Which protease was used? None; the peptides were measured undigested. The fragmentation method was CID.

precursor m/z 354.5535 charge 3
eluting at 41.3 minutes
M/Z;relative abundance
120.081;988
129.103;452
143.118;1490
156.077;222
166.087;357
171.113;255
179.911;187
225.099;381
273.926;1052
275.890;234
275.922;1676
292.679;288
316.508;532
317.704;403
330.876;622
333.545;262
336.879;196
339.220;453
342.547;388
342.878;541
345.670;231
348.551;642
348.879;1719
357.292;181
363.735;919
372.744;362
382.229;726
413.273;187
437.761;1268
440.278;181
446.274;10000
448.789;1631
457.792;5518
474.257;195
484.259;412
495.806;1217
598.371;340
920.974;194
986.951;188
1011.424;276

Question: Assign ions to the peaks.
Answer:
120.081: F immonium
143.118: a2
166.087: y1
171.113: b2
292.679: b5^2
317.704: y5^2
330.876: y8^3
348.551: precursor-H2O^3
348.879: precursor-NH3^3
382.229: y6^2
437.761: y7-NH3^2
440.278: b8-NH3^2
446.274: y7^2
448.789: b8^2
495.806: y8^2

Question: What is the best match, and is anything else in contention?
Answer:
* AVKERIAKF	high